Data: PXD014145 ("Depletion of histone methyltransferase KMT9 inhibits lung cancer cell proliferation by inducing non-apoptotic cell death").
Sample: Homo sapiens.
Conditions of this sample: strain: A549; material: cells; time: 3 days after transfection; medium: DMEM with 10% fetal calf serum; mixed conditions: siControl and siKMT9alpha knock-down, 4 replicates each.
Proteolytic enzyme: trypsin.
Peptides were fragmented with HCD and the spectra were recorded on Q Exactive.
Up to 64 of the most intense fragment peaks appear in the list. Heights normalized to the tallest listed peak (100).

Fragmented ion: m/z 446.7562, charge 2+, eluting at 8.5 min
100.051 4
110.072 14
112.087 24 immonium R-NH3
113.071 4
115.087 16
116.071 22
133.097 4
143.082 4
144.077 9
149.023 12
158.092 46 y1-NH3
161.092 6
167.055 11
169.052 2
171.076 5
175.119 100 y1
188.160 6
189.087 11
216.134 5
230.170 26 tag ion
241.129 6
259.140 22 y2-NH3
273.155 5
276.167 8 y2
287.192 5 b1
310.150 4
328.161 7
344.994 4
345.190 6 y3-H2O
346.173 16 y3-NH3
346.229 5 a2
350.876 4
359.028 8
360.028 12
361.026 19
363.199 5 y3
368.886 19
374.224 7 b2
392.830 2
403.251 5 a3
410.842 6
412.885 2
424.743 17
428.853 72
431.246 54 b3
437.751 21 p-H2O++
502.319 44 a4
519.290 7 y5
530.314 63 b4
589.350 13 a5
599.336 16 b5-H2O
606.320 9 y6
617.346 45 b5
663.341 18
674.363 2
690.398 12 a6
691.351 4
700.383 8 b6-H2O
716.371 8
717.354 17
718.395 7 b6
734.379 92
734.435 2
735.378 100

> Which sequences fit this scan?
* [TMT6plex]-GSGVSTR: high

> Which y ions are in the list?
y1, y2, y3, y5 and y6.

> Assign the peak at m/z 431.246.
Ion: b3. m/z: 431.246. Corresponds to the first 3 residues (GSG), charge 1+.

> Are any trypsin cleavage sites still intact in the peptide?
It has none.